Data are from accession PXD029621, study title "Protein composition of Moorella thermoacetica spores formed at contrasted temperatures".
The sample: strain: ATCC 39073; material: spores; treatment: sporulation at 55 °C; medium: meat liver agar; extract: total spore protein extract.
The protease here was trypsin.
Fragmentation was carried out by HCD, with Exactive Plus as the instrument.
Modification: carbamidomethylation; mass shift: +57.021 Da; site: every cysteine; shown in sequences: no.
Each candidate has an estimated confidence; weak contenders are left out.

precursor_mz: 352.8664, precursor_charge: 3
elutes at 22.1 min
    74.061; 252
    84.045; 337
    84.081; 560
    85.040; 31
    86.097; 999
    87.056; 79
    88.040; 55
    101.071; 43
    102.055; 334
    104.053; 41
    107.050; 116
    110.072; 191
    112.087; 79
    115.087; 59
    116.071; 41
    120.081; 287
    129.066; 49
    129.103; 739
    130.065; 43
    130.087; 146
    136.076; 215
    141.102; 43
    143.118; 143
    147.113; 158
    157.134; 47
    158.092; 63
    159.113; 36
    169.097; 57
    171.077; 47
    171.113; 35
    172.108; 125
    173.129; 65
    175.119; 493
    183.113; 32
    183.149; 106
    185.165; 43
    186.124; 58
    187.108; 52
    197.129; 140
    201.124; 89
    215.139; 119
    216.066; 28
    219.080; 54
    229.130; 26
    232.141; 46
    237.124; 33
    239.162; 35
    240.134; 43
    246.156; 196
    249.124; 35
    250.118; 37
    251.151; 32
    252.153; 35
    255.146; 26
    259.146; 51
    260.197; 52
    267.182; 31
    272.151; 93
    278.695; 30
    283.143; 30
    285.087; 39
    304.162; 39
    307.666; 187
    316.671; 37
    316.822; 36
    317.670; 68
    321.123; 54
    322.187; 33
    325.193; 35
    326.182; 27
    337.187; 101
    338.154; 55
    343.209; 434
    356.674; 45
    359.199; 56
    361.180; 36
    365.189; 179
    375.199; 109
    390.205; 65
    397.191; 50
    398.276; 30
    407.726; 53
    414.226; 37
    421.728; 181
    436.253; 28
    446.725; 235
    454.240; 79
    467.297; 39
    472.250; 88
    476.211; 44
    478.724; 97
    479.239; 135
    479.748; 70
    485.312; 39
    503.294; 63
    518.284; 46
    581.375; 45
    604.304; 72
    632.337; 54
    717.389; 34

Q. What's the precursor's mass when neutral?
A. Neutral mass = 3 × (m/z − 1.00728) = 1055.577 Da.

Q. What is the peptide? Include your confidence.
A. TKDMAHILK
Probability: 95%

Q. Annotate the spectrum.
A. Imm-L/I 86.097; y1-H2O 129.103; Imm-K-NH3 84.081; y1^2 74.061; Imm-H 110.072; y1 147.113; y1-NH3 130.087; Imm-D 88.040; y2 260.197; y5 581.375; b4 476.211; Imm-M 104.053; y7^2 414.226

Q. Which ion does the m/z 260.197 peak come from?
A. The ion at m/z 260.197 is y2, corresponding to the last 2 residues (LK), charge 1+.